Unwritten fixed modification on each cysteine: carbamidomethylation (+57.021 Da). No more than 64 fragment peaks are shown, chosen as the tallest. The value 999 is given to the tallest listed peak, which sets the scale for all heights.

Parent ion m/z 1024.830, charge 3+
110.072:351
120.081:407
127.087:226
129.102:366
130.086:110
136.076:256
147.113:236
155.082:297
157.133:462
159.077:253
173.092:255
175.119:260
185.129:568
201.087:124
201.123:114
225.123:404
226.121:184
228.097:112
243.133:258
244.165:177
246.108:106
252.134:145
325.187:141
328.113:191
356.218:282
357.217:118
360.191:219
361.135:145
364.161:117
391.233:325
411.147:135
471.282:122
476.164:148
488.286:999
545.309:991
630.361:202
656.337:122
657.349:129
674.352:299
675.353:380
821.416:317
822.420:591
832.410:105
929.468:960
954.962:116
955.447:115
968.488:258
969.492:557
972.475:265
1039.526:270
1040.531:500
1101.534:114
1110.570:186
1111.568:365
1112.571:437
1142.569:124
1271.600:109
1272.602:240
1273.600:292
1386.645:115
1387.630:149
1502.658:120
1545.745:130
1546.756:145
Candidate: IKQSRPYRLATGSDDNCAAFFEGPPFK [90%]
Modified residues: only the fixed ones | Monoisotopic mass: 3071.4923 Da | Intensity explained: 33% | Source protein: WD repeat-containing protein 1 (WDR1, O75083) | Measured neutral mass: 3071.468 Da | Order taken from the database: I1-C17, P25-F26
Ion assignments:
120.081 → imm. F
129.102 → y1-H2O+
130.086 → y1-NH3+
136.076 → imm. Y
147.113 → y1+
228.097 → int TGS-H2O
246.108 → int TGS
252.134 → int GPP
361.135 → int TGSD
391.233 → y3+
488.286 → y4+
545.309 → y5+
656.337 → y6-H2O+
674.352 → y6+
821.416 → y7+
968.488 → y8+
1039.526 → y9+
1110.570 → y10+

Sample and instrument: Source organism: Homo sapiens. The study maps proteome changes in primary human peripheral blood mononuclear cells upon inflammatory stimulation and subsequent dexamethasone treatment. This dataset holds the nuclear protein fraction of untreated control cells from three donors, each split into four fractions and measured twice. Dissociation method: HCD.